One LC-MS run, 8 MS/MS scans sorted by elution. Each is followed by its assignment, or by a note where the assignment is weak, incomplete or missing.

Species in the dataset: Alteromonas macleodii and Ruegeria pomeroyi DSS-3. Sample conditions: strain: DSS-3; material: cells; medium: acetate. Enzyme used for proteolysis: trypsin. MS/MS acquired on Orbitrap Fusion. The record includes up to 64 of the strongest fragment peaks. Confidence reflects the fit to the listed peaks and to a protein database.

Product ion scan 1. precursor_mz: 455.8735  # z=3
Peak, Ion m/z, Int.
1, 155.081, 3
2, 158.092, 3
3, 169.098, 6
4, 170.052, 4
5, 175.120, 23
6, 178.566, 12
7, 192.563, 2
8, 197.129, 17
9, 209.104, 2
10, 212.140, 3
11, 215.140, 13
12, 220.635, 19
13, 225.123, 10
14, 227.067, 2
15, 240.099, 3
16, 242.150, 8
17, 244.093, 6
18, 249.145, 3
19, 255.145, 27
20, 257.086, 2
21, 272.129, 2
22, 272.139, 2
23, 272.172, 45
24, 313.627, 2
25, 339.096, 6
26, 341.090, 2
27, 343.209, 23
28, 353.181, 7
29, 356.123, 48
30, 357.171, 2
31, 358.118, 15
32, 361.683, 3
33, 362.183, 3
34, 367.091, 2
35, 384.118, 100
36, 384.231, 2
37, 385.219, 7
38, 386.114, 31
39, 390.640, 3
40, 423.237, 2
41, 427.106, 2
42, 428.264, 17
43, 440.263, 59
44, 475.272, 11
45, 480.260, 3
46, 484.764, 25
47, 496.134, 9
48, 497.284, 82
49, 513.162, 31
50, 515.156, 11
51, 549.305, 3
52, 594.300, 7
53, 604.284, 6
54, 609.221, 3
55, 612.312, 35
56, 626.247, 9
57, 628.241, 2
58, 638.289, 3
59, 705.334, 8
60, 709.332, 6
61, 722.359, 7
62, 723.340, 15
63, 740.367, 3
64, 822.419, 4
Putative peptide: no reliable match

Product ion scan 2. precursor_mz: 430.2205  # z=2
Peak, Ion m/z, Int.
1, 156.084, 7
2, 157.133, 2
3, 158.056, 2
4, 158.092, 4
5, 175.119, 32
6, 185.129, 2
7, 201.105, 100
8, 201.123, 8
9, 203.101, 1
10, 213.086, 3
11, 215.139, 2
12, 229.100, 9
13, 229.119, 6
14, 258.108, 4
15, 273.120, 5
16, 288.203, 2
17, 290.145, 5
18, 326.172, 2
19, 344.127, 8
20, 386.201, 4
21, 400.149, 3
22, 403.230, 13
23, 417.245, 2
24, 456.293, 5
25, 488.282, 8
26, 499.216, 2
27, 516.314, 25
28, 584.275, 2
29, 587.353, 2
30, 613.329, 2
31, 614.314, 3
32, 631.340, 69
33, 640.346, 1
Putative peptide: none found

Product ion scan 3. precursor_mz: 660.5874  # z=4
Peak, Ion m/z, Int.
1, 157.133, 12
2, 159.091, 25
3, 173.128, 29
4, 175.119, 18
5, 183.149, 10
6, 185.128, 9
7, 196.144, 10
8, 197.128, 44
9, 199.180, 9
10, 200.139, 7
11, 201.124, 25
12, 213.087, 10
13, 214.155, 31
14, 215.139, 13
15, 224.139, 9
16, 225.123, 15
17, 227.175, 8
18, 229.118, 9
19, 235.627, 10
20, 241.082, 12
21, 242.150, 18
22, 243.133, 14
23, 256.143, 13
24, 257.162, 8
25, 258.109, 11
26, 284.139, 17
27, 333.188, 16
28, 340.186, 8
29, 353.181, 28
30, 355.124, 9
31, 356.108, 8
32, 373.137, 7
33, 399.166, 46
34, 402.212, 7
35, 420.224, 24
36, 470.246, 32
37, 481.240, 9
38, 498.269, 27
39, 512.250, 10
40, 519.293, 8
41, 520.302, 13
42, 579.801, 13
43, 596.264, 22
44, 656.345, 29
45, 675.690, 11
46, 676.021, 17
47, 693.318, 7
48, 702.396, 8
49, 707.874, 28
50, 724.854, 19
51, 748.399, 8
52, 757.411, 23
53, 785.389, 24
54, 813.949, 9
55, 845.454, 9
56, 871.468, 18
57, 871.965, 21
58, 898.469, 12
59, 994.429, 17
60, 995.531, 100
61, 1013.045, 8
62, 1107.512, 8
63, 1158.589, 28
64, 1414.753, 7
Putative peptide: no peptide assigned
Several fragments fit a peptide of similar m/z: QLQEDPWDLVGAKYPLESVHTGR (4+), giving y1 175.12, b2 242.15, y3 333.19, y4 470.25, y6 656.35, y7 785.39, y8 898.47, y9 995.53, y10 1158.59, y13 1414.75

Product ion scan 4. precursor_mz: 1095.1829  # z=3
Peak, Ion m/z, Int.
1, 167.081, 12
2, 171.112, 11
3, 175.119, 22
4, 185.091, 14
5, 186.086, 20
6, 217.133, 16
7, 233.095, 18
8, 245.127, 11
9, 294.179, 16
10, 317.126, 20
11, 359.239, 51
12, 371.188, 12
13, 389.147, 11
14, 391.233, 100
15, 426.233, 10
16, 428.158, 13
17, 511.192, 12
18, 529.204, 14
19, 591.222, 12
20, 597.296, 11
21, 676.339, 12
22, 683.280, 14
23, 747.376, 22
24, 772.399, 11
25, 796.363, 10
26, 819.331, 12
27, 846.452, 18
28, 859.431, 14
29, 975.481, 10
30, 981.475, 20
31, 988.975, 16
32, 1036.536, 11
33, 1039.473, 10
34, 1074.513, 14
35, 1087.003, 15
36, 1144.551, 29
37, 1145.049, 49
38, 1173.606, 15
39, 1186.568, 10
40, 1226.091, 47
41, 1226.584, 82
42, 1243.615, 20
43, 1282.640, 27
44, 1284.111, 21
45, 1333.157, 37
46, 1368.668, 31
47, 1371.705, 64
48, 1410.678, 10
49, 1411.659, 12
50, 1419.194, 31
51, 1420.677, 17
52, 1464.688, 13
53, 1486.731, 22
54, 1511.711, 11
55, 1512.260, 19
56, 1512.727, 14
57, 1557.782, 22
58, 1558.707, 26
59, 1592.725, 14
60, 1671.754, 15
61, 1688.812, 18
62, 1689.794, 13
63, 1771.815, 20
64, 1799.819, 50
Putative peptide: no reliable match
Several fragments fit a peptide of similar m/z: IGAEMMADPTHAEGFLQPFK (2+), giving b2 171.11, y2 294.18, y3 391.23, y10 1173.61, y12 1371.71, y13 1486.73, b16 1671.75, y15 1688.81, b17 1799.82

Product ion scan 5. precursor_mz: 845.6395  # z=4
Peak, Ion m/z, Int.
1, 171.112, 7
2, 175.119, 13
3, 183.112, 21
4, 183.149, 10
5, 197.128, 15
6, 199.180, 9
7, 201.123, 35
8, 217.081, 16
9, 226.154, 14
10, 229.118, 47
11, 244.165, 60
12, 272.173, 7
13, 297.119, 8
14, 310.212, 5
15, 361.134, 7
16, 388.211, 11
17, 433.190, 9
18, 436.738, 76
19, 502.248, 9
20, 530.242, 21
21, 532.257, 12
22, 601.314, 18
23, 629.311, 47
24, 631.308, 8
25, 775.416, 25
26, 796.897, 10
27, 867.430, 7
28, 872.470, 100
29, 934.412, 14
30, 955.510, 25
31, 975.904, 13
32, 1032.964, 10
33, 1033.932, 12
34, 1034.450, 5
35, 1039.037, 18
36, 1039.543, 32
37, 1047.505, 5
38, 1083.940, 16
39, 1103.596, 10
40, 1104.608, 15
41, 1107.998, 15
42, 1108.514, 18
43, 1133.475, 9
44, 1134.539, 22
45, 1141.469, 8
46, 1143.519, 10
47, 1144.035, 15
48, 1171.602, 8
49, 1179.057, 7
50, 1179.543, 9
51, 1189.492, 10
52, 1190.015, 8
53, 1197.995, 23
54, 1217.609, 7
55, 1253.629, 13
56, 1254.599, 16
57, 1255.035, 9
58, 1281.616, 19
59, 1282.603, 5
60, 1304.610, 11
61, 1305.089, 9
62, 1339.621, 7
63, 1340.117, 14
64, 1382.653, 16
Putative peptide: no reliable match

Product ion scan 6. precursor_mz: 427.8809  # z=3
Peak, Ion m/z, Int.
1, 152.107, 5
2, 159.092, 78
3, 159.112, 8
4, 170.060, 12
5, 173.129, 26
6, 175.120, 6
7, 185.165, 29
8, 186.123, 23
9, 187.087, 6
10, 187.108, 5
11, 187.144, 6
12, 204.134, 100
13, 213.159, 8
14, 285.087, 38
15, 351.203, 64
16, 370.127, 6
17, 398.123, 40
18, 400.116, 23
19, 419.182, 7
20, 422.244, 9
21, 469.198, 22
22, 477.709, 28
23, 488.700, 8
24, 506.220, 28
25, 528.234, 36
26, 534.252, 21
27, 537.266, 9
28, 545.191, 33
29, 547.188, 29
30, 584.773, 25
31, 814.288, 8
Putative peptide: no reliable match

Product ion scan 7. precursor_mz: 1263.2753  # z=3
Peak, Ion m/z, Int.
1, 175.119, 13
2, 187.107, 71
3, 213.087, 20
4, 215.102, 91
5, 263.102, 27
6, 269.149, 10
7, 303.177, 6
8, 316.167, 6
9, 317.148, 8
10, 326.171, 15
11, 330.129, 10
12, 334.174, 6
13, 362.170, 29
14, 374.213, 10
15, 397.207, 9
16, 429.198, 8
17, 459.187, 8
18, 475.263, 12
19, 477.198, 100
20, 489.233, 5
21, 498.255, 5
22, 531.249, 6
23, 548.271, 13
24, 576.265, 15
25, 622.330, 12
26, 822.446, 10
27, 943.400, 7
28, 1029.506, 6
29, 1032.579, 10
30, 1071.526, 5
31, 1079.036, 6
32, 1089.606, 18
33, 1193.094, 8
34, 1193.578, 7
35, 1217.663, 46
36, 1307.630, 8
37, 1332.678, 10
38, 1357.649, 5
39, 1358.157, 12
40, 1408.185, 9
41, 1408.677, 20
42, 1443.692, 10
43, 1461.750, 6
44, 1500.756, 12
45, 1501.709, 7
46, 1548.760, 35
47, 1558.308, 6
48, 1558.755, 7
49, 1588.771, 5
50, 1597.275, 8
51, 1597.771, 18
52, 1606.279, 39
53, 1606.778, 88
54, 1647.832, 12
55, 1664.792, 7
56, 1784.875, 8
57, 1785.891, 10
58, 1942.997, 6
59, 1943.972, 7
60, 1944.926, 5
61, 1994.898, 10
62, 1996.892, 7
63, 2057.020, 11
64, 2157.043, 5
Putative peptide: no reliable match

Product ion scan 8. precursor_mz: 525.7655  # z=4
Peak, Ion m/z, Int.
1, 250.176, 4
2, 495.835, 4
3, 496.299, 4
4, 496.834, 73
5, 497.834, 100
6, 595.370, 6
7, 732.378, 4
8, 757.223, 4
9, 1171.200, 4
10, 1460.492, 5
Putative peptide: AVGMMFHVDTTDSIVAHLR
Probability: 60%
Annotated peaks:
| m/z | ion |
|---|---|
| 496.30 | y4 |
| 595.37 | y5 |
| 732.38 | y13²⁺ |